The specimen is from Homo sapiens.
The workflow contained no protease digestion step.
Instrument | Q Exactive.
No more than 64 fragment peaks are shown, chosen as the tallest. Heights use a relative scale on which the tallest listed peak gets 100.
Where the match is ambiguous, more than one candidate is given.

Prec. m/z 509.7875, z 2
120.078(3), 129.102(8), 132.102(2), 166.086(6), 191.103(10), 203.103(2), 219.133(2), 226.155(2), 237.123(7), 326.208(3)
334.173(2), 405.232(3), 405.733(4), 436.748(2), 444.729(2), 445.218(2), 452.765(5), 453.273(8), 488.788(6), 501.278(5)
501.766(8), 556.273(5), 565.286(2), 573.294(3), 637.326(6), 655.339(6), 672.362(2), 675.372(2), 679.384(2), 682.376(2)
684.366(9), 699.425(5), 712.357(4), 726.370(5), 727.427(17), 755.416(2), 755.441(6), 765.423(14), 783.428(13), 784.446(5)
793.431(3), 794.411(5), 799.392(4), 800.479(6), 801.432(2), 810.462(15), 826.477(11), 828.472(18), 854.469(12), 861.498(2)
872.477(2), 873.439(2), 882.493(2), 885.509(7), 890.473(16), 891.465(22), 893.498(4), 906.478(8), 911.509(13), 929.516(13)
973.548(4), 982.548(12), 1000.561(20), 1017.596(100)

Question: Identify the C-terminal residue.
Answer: A = alanine.

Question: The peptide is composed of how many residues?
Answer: 9 residues in total.

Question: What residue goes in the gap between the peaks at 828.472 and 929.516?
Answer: The spacing comes out at 101.044. That corresponds to threonine (T), residue mass 101.048.

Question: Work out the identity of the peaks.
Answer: y(2) = 191.103 | y(6) = 637.326 | y(7) = 793.431 | y(8) = 890.473 | b(2) = 226.155 | b(6) = 727.427 | b(7) = 828.472 | b(8) = 929.516 | y(8)-NH3 = 873.439 | b(7)-H2O = 810.462 | b(7)-H2O²⁺ = 405.733 | b(8)-H2O = 911.509 | a(6) = 699.425 | a(7) = 800.479 | parent-NH3²⁺ = 501.278 | F immonium = 120.078

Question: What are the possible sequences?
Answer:
1. KPRTPFTTA | 99%

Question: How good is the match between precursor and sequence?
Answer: That is an error of -0.3 ppm, since the calculated m/z is 509.7876.